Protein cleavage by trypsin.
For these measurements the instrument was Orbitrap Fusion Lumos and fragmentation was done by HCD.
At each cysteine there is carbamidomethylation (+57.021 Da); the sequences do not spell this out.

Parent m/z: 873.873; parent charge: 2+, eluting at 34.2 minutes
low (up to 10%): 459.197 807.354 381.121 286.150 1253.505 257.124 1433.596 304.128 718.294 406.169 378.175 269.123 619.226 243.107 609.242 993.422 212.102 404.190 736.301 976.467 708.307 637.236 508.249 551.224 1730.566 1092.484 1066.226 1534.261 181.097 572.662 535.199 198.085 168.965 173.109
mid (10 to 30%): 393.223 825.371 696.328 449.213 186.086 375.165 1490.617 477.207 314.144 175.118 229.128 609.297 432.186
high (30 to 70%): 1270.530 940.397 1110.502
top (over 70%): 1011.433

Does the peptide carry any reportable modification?
Nope.

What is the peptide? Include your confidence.
  AGGAGYCVADESTDAFR | firm

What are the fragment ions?
y1+ 175.118
b3+ 186.086
a4+ 229.128
internal GGAG 243.107
b4+ 257.124
a5+ 286.150
b5+ 314.144
internal GYC 381.121
y3+ 393.223
a6+ 449.213
b6-H2O+ 459.197
b6+ 477.207
y4+ 508.249
a7+ 609.242
y5+ 609.297
b7-H2O+ 619.226
b7+ 637.236
y6+ 696.328
a8+ 708.307
b8-H2O+ 718.294
b8+ 736.301
y7+ 825.371
y8+ 940.397
y9-H2O+ 993.422
y9+ 1011.433
y10-H2O+ 1092.484
y10+ 1110.502
y11-NH3+ 1253.505
y11+ 1270.530
y12+ 1433.596
y13+ 1490.617